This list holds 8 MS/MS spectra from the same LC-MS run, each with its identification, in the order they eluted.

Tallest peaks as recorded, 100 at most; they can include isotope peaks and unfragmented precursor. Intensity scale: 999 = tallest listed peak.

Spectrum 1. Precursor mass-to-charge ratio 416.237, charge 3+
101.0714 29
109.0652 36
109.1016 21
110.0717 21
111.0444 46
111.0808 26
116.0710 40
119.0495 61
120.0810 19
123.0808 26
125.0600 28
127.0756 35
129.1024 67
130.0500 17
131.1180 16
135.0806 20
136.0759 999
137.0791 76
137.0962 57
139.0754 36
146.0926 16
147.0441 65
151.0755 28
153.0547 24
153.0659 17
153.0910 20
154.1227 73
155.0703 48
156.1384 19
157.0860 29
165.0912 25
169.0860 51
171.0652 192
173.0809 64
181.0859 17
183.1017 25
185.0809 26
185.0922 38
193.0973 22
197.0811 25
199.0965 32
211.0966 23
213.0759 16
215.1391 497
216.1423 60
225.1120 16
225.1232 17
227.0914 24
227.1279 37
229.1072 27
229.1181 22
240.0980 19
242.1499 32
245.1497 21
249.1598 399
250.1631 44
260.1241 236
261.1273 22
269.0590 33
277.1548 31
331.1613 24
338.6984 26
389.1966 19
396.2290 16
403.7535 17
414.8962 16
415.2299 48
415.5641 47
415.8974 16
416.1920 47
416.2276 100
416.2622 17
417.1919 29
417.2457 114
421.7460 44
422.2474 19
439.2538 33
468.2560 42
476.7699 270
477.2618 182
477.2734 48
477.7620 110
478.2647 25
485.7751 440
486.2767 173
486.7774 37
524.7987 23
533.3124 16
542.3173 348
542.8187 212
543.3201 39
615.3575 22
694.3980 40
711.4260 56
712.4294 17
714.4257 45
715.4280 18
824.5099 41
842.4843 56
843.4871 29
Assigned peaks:
* 260.1241 = y3 +PSG
* 331.1613 = y4 +A
* 615.3575 = y6 +RK
* 714.4257 = y7 +V
* 842.4843 = y8 +Q
* 421.7460 = y8++
* 485.7751 = y9++ +Q
* 542.3173 = y10++ +I
* 277.1548 = b2 +YI
* 476.7699 = y9-H2O++
* 477.2618 = y9-NH3++
* 533.3124 = y10-H2O++
* 249.1598 = a2
* 185.0922 = int(PS)
* 242.1499 = int(IQ)
* 101.0714 = immonium Q
* 136.0759 = immonium Y
* 137.0791 = immonium Y 13C
* 250.1631 = a2 13C
* 261.1273 = y3 13C
* 422.2474 = y8++ 13C
* 477.2734 = y9-H2O++ 13C
* 477.7620 = y9-NH3++ 13C
* 478.2647 = y9-NH3++ 13C2
* 486.2767 = y9++ 13C
* 486.7774 = y9++ 13C2
* 542.8187 = y10++ 13C
* 543.3201 = y10++ 13C2
* 715.4280 = y7 13C
* 843.4871 = y8 13C
Possible sequences:
1. YIQQVRKAPSG (prob. 99%)

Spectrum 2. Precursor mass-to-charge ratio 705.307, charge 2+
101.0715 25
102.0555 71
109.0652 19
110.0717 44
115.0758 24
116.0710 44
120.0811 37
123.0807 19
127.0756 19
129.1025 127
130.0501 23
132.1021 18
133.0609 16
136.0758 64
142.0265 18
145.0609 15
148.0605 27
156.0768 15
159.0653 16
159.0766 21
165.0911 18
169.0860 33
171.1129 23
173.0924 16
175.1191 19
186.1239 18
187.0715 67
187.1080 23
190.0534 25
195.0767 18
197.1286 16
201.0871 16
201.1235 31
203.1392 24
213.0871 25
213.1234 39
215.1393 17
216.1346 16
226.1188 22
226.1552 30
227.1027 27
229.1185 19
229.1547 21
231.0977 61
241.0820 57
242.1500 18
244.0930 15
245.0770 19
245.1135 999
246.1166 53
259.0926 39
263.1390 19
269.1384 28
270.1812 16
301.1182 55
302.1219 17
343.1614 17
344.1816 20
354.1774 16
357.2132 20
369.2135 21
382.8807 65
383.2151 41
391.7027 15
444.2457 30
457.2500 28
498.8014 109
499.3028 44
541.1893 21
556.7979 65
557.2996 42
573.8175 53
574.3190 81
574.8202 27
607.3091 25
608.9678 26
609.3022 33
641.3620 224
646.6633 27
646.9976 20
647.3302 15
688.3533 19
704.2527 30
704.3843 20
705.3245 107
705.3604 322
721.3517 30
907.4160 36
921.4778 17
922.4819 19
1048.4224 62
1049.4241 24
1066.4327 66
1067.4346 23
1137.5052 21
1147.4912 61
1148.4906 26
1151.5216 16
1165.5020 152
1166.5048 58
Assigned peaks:
* 148.0605 = y1 +E
* 245.1135 = y2 +P
* 344.1816 = y3 +V
* 688.3533 = y6 +SKE
* 1151.5216 = y10
* 259.0926 = b2 +EE
* 1066.4327 = b9
* 1165.5020 = b10 +V
* 130.0501 = y1-H2O
* 227.1027 = y2-H2O
* 241.0820 = b2-H2O
* 541.1893 = b5-H2O
* 1048.4224 = b9-H2O
* 1147.4912 = b10-H2O
* 102.0555 = a1
* 231.0977 = a2
* 1137.5052 = a10
* 159.0766 = int(EG-CO)
* 187.0715 = int(EG)
* 197.1286 = int(VP)
* 201.1235 = int(EV-CO)
* 216.1346 = int(SK)
* 229.1185 = int(EV)
* 244.0930 = int(EN)
* 357.2132 = int(KEV)
* 444.2457 = int(SKEV)
* 136.0758 = immonium Y
* 246.1166 = y2 13C
* 1049.4241 = b9-H2O 13C
* 1067.4346 = b9 13C
* 1148.4906 = b10-H2O 13C
* 1166.5048 = b10 13C
Possible sequences:
1. EEGENYSKEVPE (prob. 90%)

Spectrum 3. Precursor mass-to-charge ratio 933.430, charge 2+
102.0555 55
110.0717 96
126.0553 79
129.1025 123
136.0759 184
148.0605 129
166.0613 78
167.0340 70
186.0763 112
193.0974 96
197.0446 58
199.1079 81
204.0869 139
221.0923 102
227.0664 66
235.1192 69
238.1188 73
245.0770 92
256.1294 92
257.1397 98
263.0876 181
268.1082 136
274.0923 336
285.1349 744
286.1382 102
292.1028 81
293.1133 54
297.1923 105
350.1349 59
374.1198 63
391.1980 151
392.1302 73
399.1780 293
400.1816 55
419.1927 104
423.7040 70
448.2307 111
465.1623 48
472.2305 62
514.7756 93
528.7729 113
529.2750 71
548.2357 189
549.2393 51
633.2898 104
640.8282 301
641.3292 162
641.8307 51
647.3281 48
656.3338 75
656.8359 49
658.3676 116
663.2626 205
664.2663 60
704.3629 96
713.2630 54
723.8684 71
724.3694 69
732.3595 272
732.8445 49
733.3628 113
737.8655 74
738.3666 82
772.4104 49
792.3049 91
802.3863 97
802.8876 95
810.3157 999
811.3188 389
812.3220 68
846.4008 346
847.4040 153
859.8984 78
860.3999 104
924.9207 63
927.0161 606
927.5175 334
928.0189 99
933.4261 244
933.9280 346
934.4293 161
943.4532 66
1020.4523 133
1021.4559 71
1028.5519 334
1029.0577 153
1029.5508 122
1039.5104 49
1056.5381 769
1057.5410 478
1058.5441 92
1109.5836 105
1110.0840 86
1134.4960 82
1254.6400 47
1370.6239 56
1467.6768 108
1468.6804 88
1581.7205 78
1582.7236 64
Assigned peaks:
* 148.0605 = y1 +E
* 263.0876 = y2 +D
* 392.1302 = y3 +E
* 713.2630 = y6 +TGY
* 810.3157 = y7 +P
* 1020.4523 = y9 +PL
* 1134.4960 = y10 +N
* 1370.6239 = y12 +HV
* 1467.6768 = y13 +P
* 1581.7205 = y14 +N
* 285.1349 = b2 +FH
* 399.1780 = b3 +N
* 633.2898 = b5 +PH
* 732.3595 = b6 +V
* 846.4008 = b7 +N
* 943.4532 = b8 +P
* 472.2305 = b8++
* 1056.5381 = b9 +L
* 528.7729 = b9++
* 1254.6400 = b11 +PT
* 656.3338 = b12++ +G
* 737.8655 = b13++ +Y
* 802.3863 = b14++ +E
* 859.8984 = b15++ +D
* 245.0770 = y2-H2O
* 374.1198 = y3-H2O
* 792.3049 = y7-H2O
* 1039.5104 = b9-NH3
* 647.3281 = b12-H2O++
* 257.1397 = a2
* 704.3629 = a6
* 924.9207 = precursor-NH3++
* 933.4261 = precursor++
* 193.0974 = int(GY-CO)
* 199.1079 = int(PT)
* 221.0923 = int(GY)
* 235.1192 = int(PH)
* 238.1188 = int(PTG-H2O)
* 256.1294 = int(PTG)
* 293.1133 = int(YE)
* 350.1349 = int(GYE)
* 419.1927 = int(PTGY)
* 448.2307 = int(NPHV)
* 465.1623 = int(GYED)
* 548.2357 = int(PTGYE)
* 658.3676 = int(PHVNPL)
* 663.2626 = int(PTGYED)
* 102.0555 = immonium E
* 110.0717 = immonium H
* 136.0759 = immonium Y
* 286.1382 = b2 13C
* 400.1816 = b3 13C
* 529.2750 = b9++ 13C
* 549.2393 = int(PTGYE) 13C
* 656.8359 = b12++ 13C
* 664.2663 = int(PTGYED) 13C
* 733.3628 = b6 13C
* 738.3666 = b13++ 13C
* 802.8876 = b14++ 13C
* 811.3188 = y7 13C
* 812.3220 = y7 13C2
* 847.4040 = b7 13C
* 860.3999 = b15++ 13C
* 933.9280 = precursor++ 13C
* 934.4293 = precursor++ 13C2
* 1021.4559 = y9 13C
* 1057.5410 = b9 13C
* 1058.5441 = b9 13C2
* 1468.6804 = y13 13C
* 1582.7236 = y14 13C
Possible sequences:
1. FHNPHVNPLPTGYEDE (prob. 99%)

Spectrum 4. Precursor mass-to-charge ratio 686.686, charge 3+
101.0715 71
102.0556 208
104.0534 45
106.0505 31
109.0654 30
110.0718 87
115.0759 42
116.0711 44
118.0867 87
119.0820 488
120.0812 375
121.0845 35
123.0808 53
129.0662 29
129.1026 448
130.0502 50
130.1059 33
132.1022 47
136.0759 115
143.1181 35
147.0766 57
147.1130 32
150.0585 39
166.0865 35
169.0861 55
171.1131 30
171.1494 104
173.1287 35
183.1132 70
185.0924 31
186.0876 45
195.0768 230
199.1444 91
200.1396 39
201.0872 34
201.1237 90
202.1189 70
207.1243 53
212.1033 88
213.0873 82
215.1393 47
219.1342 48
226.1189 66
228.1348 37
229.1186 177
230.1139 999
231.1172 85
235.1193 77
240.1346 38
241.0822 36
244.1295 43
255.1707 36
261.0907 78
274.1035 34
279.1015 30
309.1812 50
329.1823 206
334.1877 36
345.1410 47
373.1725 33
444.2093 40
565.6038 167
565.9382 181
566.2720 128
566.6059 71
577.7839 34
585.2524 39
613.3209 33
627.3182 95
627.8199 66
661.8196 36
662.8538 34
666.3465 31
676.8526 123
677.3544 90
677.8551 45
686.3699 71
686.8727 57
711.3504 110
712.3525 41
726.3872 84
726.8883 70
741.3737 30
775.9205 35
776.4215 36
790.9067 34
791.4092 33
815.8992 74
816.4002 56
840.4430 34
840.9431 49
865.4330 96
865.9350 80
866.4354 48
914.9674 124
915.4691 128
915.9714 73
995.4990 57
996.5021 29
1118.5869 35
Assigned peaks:
* 150.0585 = y1 +M
* 279.1015 = y2 +E
* 711.3504 = y6
* 995.4990 = y9 +GVQ
* 815.8992 = y15++
* 865.4330 = y16++ +V
* 914.9674 = y17++ +V
* 230.1139 = b2 +TQ
* 329.1823 = b3 +V
* 840.9431 = b16++
* 261.0907 = y2-H2O
* 212.1033 = b2-H2O
* 213.0873 = b2-NH3
* 202.1189 = a2
* 274.1035 = int(SDA)
* 334.1877 = int(PHV)
* 345.1410 = int(SDAA)
* 373.1725 = int(VSDA)
* 101.0715 = immonium Q
* 102.0556 = immonium E
* 104.0534 = immonium M
* 110.0718 = immonium H
* 136.0759 = immonium Y
* 231.1172 = b2 13C
* 712.3525 = y6 13C
* 816.4002 = y15++ 13C
* 865.9350 = y16++ 13C
* 866.4354 = y16++ 13C2
* 915.4691 = y17++ 13C
* 915.9714 = y17++ 13C2
* 996.5021 = y9 13C
Possible sequences:
1. TQVVSDAAYKGVQPHVVEM (prob. 98%)

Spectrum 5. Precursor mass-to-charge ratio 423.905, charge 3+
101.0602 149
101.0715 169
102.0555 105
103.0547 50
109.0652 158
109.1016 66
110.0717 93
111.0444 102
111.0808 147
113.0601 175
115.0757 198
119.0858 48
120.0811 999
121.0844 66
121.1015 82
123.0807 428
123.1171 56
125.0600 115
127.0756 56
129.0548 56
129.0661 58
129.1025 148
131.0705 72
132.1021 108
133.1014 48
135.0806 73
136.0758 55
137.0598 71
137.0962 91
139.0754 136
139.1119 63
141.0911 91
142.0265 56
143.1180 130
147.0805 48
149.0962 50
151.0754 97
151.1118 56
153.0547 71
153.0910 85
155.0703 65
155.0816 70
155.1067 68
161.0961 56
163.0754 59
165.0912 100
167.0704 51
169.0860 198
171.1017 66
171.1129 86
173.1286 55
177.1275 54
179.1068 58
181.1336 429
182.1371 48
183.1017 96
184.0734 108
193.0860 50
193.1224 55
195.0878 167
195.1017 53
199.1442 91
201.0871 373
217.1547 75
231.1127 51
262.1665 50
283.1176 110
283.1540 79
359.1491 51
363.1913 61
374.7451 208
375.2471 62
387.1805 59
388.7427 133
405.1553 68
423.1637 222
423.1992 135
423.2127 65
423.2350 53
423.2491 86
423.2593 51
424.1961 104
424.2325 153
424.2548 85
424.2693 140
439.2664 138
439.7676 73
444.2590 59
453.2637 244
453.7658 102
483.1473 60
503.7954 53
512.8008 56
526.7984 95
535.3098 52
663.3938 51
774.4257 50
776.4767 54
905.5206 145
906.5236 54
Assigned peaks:
* 195.0878 = b2 +GH
* 663.3938 = b7
* 776.4767 = b8 +L
* 388.7427 = b8++
* 905.5206 = b9 +E
* 453.2637 = b9++
* 526.7984 = b10++ +F
* 201.0871 = y2-NH3
* 153.0910 = b3-H2O++
* 444.2590 = b9-H2O++
* 101.0715 = immonium Q
* 102.0555 = immonium E
* 110.0717 = immonium H
* 120.0811 = immonium F
* 121.0844 = immonium F 13C
* 453.7658 = b9++ 13C
* 906.5236 = b9 13C
Possible sequences:
1. GHKLGLGLEFQA (prob. 90%)

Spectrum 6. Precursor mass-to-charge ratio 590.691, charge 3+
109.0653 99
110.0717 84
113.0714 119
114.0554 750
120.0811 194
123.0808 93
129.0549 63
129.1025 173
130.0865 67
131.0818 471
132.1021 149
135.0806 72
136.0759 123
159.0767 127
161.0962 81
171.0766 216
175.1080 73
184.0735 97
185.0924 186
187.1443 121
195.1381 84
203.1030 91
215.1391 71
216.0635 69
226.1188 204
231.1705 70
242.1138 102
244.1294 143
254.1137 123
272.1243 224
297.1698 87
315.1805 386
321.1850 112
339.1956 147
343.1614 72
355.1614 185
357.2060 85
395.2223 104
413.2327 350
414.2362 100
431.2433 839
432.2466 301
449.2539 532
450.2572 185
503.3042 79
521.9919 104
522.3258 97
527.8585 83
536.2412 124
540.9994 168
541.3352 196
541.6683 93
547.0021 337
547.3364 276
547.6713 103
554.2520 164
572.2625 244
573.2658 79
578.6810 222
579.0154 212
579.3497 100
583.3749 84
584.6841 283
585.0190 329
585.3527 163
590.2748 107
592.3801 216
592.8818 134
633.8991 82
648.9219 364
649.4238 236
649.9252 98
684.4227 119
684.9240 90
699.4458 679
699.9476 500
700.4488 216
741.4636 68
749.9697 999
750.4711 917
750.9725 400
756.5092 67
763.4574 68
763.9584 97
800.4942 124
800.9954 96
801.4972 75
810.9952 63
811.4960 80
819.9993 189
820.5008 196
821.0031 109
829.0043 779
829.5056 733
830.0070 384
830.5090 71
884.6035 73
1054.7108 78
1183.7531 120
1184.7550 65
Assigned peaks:
* 132.1021 = y1 +L
* 231.1705 = y2 +V
* 756.5092 = y6
* 884.6035 = y7 +K
* 1054.7108 = y9 +AV
* 527.8585 = y9++
* 1183.7531 = y10 +E
* 592.3801 = y10++
* 648.9219 = y11++ +I
* 699.4458 = y12++ +T
* 749.9697 = y13++ +T
* 800.4942 = y14++ +T
* 829.0043 = y15++ +G
* 114.0554 = b1 +[Acetyl]-A
* 171.0766 = b2 +G
* 272.1243 = b3 +T
* 741.4636 = y13-NH3++
* 819.9993 = y15-H2O++
* 254.1137 = b3-H2O
* 355.1614 = b4-H2O
* 244.1294 = a3
* 584.6841 = precursor-H2O+++
* 131.0818 = int(GT-CO)
* 159.0767 = int(GT)
* 175.1080 = int(TT-CO)
* 185.0924 = int(TT-H2O)
* 187.1443 = int(TI-CO)
* 203.1030 = int(TT)
* 215.1391 = int(TI)
* 585.0190 = precursor-H2O+++ 13C
* 585.3527 = precursor-H2O+++ 13C2
* 592.8818 = y10++ 13C
* 649.4238 = y11++ 13C
* 649.9252 = y11++ 13C2
* 699.9476 = y12++ 13C
* 700.4488 = y12++ 13C2
* 750.4711 = y13++ 13C
* 750.9725 = y13++ 13C2
* 800.9954 = y14++ 13C
* 801.4972 = y14++ 13C2
* 820.5008 = y15-H2O++ 13C
* 821.0031 = y15-H2O++ 13C2
* 829.5056 = y15++ 13C
* 830.0070 = y15++ 13C2
* 830.5090 = y15++ 13C3
* 1184.7550 = y10 13C
Possible sequences:
1. [Acetyl]-AGTTTIEAVKRKIQVL (prob. 99%)

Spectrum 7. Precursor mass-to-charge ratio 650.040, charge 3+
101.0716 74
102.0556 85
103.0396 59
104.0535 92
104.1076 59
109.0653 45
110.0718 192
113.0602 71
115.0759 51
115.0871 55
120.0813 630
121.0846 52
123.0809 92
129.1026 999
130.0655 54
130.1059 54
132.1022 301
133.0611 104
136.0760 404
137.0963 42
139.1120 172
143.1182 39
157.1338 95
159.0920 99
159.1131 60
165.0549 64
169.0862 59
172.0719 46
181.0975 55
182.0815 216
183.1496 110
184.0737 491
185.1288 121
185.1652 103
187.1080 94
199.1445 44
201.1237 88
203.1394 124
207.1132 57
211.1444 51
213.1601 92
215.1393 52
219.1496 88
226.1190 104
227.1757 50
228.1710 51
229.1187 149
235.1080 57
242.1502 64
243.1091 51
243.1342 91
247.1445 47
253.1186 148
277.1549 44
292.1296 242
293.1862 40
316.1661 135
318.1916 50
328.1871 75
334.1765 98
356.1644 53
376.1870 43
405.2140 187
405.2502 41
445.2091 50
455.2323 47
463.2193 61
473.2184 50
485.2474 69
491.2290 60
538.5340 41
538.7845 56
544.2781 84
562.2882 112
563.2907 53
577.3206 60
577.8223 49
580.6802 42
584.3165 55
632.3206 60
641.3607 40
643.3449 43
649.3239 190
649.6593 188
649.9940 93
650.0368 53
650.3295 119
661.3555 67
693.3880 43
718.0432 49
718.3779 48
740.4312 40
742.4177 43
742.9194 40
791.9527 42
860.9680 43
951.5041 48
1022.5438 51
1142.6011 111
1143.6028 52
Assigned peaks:
* 182.0815 = y1 +Y
* 253.1186 = y2 +A
* 860.9680 = y15++
* 228.1710 = b2 +KV
* 641.3607 = b6
* 740.4312 = b7 +V
* 742.4177 = b13++
* 791.9527 = b14++ +V
* 235.1080 = y2-H2O
* 211.1444 = b2-NH3
* 650.0368 = precursor+++
* 136.0760 = immonium Y
* 159.0920 = immonium W
* 742.9194 = b13++ 13C
Possible sequences:
1. KVIADNVKDWSKVVLAY (prob. 90%)

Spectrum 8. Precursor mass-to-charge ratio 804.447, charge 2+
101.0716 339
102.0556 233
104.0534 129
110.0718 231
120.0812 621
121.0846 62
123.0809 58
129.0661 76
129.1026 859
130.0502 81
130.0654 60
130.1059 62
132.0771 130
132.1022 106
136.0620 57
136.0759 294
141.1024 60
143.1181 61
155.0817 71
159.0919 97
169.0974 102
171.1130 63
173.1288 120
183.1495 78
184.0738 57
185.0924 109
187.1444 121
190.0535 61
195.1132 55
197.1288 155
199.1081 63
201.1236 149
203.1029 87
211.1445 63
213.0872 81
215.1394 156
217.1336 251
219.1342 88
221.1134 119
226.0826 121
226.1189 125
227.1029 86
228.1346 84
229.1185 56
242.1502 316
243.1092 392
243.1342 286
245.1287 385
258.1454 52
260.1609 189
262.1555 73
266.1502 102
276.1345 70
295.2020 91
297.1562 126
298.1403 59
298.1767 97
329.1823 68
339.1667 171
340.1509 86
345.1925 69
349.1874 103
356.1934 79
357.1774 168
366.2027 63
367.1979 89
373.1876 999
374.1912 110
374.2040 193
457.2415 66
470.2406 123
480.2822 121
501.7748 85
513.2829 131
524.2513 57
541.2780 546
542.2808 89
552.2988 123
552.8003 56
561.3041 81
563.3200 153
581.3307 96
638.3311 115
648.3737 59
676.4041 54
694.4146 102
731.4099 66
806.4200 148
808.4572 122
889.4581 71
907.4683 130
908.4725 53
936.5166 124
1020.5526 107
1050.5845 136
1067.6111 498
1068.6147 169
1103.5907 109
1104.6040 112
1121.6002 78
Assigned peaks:
* 132.1022 = y1 +L
* 260.1609 = y2 +Q
* 374.2040 = y3 +N
* 1067.6111 = y10
* 245.1287 = b2 +PF
* 373.1876 = b3 +Q
* 470.2406 = b4 +P
* 541.2780 = b5 +A
* 638.3311 = b6 +P
* 806.4200 = b8 +PA
* 907.4683 = b9 +T
* 1020.5526 = b10 +L
* 1121.6002 = b11 +T
* 242.1502 = y2-H2O
* 243.1342 = y2-NH3
* 356.1934 = y3-H2O
* 357.1774 = y3-NH3
* 1050.5845 = y10-NH3
* 524.2513 = b5-NH3
* 889.4581 = b9-H2O
* 1103.5907 = b11-H2O
* 217.1336 = a2
* 345.1925 = a3
* 513.2829 = a5
* 266.1502 = int(PAP)
* 297.1562 = int(QPA)
* 329.1823 = int(TLN)
* 367.1979 = int(PPAT)
* 457.2415 = int(TLNQ)
* 480.2822 = int(PPATL)
* 581.3307 = int(PPATLT)
* 101.0716 = immonium Q
* 120.0812 = immonium F
* 121.0846 = immonium F 13C
* 374.1912 = b3 13C
* 542.2808 = b5 13C
* 908.4725 = b9 13C
* 1068.6147 = y10 13C
Possible sequences:
1. PFQPAPPATLTLNQL (prob. 99%)

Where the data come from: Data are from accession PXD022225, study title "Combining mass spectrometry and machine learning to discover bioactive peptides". The specimen is from Mus musculus. Heat-stabilized tissue extracted with 0.5% acetic acid or 6 M urea, 10 kDa MWCO filtration, C8 StageTips, no reduction/alkylation; nano-LC C18 160 min gradient on Q Exactive/QE HF, top6 HCD DDA. Sample details: material: brain; strain: C57BL/KS; genotype: Lepr db/+; health: lean control; time: age 15 weeks. Protease: none. Frag. method: HCD.